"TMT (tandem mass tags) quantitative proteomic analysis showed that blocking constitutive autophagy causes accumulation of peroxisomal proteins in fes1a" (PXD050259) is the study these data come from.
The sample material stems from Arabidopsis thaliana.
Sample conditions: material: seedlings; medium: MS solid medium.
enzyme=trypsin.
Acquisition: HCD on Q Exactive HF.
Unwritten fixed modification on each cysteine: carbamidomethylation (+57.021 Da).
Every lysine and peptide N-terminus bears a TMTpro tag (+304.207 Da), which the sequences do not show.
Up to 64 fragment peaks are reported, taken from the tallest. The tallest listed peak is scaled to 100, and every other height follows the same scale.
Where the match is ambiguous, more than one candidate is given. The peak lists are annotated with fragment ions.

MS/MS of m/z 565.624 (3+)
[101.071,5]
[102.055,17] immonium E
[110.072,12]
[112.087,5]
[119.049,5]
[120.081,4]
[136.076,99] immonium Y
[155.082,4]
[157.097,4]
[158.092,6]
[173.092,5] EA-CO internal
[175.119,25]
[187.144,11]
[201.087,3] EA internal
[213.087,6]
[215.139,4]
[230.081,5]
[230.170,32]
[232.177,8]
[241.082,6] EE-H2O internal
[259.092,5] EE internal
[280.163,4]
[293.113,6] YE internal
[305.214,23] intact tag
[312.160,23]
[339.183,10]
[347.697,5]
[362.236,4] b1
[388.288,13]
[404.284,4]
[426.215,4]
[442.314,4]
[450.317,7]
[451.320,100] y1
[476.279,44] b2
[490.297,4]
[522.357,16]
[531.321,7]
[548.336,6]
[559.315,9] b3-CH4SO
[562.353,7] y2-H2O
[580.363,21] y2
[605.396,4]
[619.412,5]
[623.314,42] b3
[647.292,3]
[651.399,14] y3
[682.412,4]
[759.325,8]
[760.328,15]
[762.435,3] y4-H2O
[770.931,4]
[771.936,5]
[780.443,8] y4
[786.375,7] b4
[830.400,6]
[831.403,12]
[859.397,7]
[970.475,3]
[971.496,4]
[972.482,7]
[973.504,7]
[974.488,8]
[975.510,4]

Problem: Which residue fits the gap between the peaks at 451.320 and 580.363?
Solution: The gap equals 129.043 and corresponds to glutamate (E), which has a residue mass of 129.043.

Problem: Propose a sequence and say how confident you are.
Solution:
1. GNM[Oxidation]YEEAEK, near certain

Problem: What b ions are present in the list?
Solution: b1, b2, b3 and b4.